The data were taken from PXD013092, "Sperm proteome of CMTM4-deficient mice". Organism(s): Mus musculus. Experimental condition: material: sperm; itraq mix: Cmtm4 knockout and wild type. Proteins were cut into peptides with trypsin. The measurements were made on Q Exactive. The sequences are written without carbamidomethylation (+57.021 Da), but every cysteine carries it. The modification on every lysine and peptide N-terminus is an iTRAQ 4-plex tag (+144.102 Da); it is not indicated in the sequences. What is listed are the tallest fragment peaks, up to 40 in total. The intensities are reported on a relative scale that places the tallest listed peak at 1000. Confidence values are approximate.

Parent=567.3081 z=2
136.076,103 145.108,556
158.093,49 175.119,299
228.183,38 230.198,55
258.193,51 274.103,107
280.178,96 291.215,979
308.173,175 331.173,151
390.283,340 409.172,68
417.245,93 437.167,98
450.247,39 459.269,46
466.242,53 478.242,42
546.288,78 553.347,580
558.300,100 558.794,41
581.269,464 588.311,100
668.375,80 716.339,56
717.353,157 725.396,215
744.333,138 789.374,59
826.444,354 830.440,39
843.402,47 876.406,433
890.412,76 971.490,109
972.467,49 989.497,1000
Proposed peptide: YTGDYVK
Certainty: 99%
Runners-up: none
Molecular formula: C47[13C]6H80N10[15N]2O15; Bond coverage: 6 of 6; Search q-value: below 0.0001; Protein: Radial spoke head 1 homolog (Rsph1, Q8VIG3); Taxon: Mus musculus; Neutral mass: 1132.602 Da
Peak assignments: 291.22 [y1] | 390.28 [y2] | 553.35 [y3] | 668.38 [y4] | 725.40 [y5] | 826.44 [y6] | 308.17 [b1] | 466.24 [b3] | 581.27 [b4] | 744.33 [b5] | 843.40 [b6] | 280.18 [a1] | 716.34 [a5] | 558.30 [prec-H2O 2+] | 558.79 [prec-NH3 2+] | 274.10 [internal-TGD] | 437.17 [internal-TGDY] | 136.08 [imm. Y] | 145.11 [whole tag]